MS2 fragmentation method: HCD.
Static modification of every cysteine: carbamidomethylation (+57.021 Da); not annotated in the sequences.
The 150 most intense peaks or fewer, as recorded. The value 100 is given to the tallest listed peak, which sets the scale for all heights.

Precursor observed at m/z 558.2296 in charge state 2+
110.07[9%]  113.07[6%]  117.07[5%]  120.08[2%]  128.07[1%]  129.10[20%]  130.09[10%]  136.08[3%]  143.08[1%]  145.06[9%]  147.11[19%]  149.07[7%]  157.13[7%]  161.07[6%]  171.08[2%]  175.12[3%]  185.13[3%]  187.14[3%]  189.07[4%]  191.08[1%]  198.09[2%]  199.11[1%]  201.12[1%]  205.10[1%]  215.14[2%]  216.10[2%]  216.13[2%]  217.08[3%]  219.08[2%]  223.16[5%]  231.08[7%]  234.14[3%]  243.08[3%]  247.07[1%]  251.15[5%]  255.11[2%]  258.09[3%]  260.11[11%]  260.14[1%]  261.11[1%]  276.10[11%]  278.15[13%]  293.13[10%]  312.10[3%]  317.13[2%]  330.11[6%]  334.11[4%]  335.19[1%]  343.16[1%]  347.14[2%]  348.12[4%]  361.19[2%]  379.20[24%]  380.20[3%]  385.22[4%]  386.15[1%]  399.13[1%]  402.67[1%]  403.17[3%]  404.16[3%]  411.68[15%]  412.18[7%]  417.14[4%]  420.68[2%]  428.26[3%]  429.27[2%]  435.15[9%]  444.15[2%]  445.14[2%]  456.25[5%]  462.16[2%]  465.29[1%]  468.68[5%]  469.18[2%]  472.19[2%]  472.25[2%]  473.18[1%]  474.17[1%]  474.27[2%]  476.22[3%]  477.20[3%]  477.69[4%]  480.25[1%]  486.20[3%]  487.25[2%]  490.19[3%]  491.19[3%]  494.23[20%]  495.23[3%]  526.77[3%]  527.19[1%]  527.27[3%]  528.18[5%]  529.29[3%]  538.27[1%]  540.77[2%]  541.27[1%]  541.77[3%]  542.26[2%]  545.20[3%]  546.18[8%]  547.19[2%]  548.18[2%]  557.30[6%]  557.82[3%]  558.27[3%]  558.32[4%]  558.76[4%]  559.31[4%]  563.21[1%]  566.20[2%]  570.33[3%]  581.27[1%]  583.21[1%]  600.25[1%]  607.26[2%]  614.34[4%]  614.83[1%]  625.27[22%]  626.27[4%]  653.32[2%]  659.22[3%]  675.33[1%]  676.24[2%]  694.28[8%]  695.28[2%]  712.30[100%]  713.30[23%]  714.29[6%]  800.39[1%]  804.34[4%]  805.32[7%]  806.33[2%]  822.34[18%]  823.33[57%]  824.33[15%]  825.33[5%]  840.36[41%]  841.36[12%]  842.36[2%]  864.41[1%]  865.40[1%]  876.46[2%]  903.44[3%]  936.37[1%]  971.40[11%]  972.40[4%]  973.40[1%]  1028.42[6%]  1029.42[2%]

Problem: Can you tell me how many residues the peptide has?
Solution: It has 10 residues.

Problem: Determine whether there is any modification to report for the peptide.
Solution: No.

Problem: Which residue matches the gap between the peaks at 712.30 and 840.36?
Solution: The distance between the peaks is 128.06, which fits the residue mass of glutamine (Q), 128.06.

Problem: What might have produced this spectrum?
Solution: SGMQSMDTMK - 99%

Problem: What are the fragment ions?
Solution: [(712.30, "y6"), (823.33, "y7-NH3"), (840.36, "y7"), (379.20, "y3"), (713.30, "y6 M+1"), (625.27, "y5"), (494.23, "y4"), (129.10, "y1-H2O"), (147.11, "y1"), (822.34, "y7-H2O"), (411.68, "y7-H2O^2"), (824.33, "y7-NH3 M+1"), (278.15, "y2"), (841.36, "y7 M+1"), (276.10, "b3"), (260.11, "int MQ"), (971.40, "y8"), (130.09, "y1-NH3"), (435.15, "int SMDT"), (145.06, "b2"), (694.28, "y6-H2O"), (412.18, "y7-H2O^2 M+1"), (161.07, "int GM-CO"), (1028.42, "y9"), (330.11, "int MDT-H2O"), (117.07, "a2"), (189.07, "int GM"), (477.69, "y8-NH3^2"), (626.27, "y5 M+1"), (972.40, "y8 M+1"), (348.12, "int MDT"), (334.11, "int SMD"), (404.16, "b4"), (486.20, "y8^2"), (380.20, "y3 M+1"), (477.20, "y4-NH3"), (476.22, "y4-H2O"), (217.08, "int DT"), (258.09, "b3-H2O"), (495.23, "y4 M+1"), (347.14, "int MQS"), (1029.42, "y9 M+1"), (695.28, "y6-H2O M+1"), (219.08, "int SM"), (317.13, "int GMQ"), (462.16, "int QSMD"), (216.10, "int QS"), (842.36, "y7 M+2"), (420.68, "y7^2"), (198.09, "int QS-H2O"), (361.19, "y3-H2O"), (247.07, "int MD"), (191.08, "int SM-CO"), (473.18, "b5-H2O"), (386.15, "b4-H2O"), (474.17, "b5-NH3"), (261.11, "int MQ M+1"), (260.14, "y2-H2O"), (973.40, "y8 M+2")]